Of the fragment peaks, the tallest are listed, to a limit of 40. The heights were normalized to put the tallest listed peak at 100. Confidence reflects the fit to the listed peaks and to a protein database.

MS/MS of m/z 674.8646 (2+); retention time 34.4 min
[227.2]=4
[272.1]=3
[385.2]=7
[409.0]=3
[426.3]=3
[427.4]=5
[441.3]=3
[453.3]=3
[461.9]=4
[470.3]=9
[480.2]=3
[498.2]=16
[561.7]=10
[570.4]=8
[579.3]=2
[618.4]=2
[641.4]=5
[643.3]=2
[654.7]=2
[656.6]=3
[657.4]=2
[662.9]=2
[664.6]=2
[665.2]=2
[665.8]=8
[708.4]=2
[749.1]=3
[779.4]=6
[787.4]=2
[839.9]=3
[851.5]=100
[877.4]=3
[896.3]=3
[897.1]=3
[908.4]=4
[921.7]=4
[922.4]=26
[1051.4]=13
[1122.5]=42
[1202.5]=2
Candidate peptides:
* ILAEAPLAEM[+15.9949]FK, confident, 99%
Theoretical neutral mass: 1347.7108 Da; Cleavages seen: 9 of 11; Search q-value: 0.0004; Order not shown by the fragments: P6-L7, M10-F11
Assigned peaks:
mz,ion
227.2,b2
426.3,y7^2
427.4,b4
441.3,y3
461.9,y8^2
470.3,a5
480.2,b5-18
498.2,b5
561.7,y10^2
570.4,y4
618.4,y11^2
641.4,y5
665.8,precursor-18^2
708.4,b7
779.4,b8
851.5,y7
908.4,b9
922.4,y8
1051.4,y9
1122.5,y10
1202.5,b11

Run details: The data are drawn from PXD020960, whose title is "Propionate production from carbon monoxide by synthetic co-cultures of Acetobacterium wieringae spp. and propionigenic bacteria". The study covers Acetobacterium wieringae and Anaerotignum neopropionicum DSM 3847. The sample: strain: Acetobacterium wieringae strain JM + Anaerotignum neopropionicum DSM 3847; material: cell pellet; treatment: carbon monoxide with 20 mM acetate; medium: basal medium with 1 mM formate, 0.1 g/L yeast extract, 20 mM acetate, CO/N2/CO2 (50:30:20) headspace; time: day 15; extract: SDS lysate, in-gel trypsin digest; fraction: gel slice 2. Protease used: trypsin. Run on LTQ Orbitrap, fragmented with CID. The fragment scans are low resolution (about ±0.5 m/z).